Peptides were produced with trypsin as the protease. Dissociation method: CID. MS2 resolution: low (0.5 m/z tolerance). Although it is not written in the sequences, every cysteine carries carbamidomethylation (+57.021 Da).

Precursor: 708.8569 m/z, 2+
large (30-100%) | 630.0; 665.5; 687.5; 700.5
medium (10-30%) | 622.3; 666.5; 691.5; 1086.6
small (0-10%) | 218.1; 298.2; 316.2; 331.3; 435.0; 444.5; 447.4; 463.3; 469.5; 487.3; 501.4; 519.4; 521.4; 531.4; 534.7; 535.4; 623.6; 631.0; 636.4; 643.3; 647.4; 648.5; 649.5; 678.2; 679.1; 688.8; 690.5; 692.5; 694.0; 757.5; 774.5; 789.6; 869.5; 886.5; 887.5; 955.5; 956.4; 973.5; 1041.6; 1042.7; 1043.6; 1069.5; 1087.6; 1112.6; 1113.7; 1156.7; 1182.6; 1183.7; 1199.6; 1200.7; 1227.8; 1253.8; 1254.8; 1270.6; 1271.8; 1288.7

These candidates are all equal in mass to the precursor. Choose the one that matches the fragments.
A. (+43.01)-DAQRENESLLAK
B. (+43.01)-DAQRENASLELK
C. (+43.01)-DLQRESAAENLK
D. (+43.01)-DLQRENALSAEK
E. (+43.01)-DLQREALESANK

A, i.e. (+43.01)-DAQRENESLLAK.

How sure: 85%
Peak annotations: 218.1 = y2; 331.3 = y3; 531.4 = y5; 630.0 = y11 2+; 643.3 = b5; 973.5 = b8; 1086.6 = b9; 1199.6 = b10; 1270.6 = b11; 521.4 = y9-H2O 2+; 955.5 = b8-H2O; 1069.5 = b9-NH3; 1182.6 = b10-NH3; 1087.6 = b9 M+1; 1183.7 = b10-NH3 M+1; 1200.7 = b10 M+1